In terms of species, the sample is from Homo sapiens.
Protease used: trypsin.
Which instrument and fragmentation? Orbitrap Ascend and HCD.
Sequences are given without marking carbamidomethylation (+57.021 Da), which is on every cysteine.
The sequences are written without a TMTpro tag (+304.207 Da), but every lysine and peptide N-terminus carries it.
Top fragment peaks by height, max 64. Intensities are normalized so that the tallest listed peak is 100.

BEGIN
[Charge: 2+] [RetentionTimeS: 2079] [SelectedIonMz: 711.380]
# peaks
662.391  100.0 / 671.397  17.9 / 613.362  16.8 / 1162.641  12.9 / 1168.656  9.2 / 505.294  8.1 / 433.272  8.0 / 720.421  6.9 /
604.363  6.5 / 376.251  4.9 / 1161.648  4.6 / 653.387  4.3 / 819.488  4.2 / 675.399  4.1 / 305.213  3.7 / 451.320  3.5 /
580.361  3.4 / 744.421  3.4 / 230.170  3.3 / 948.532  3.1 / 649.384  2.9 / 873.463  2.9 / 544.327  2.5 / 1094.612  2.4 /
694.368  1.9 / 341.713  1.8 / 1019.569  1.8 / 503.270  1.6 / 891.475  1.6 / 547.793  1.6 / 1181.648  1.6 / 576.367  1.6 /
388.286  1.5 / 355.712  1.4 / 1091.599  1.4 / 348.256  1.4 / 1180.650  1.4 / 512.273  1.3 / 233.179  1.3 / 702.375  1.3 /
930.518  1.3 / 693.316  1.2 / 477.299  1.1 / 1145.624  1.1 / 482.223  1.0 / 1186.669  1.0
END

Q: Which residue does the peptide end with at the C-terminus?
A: Lysine [K].

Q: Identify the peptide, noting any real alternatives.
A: AEVAS[+79.9663]EK (confident)

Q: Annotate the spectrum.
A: whole tag 305.213, a1 348.256, b1 376.251, y1 451.320, a2 477.299, b2 505.294, a3 576.367, y2 580.361, b3 604.363, y3-H3PO4 649.384, precursor-H3PO4++ 662.391, b4 675.399, precursor-H2O++ 702.375, y4-H3PO4 720.421, b5-H3PO4 744.421, y5-H3PO4 819.488, b6-H3PO4 873.463, y6-H3PO4 948.532